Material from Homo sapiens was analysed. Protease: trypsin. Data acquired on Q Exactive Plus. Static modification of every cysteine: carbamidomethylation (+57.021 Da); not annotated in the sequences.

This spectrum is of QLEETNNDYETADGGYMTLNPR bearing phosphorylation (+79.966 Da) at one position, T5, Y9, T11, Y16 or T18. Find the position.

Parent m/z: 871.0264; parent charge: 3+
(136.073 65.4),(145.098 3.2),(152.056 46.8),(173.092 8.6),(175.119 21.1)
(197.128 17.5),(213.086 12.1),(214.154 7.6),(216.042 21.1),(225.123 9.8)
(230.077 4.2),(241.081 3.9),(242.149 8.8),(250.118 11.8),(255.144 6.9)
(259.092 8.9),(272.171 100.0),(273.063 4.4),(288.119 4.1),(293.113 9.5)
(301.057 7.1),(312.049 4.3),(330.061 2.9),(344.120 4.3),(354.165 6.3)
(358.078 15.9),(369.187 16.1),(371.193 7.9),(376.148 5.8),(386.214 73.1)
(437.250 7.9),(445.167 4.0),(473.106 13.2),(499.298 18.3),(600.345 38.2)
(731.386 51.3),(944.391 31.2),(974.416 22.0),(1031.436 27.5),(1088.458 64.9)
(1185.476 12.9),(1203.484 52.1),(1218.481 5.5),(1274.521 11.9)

The modification lies on Y16, hence QLEETNNDYETADGGY[Phospho]MTLNPR. Evidence: y5 at 600.345 and y6 at 731.386. Fits Y16. Does not fit T18. When tested against y8 at 1031.436, y9 at 1088.458 and y10 at 1203.484, the placement at Y16 holds and the placement at T11 does not. The ion evidence from y8 at 1031.436, y9 at 1088.458 and y10 at 1203.484 matches a modified Y16 and not a modification on Y9.

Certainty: 99%
Explained peaks: int. TA-CO (145.098); int. TA (173.092); y1 (175.119); a2 (214.154); Y(ph) immonium (216.042); b2-NH3 (225.123); int. ND (230.077); int. EE-H2O (241.081); b2 (242.149); y2-NH3 (255.144); int. EE (259.092); y2 (272.171); int. GY[Phospho]-CO (273.063); int. TAD (288.119); int. YE (293.113); int. GY[Phospho] (301.057); int. NND (344.120); b3-NH3 (354.165); int. GGY[Phospho] (358.078); y3-NH3 (369.187); b3 (371.193); y3 (386.214); int. TNND (445.167); int. DGGY[Phospho] (473.106); y4 (499.298); y5 (600.345); y6 (731.386); b8 (944.391); y7 (974.416); y8 (1031.436); y9 (1088.458); y10 (1203.484); b10-H2O (1218.481); y11 (1274.521)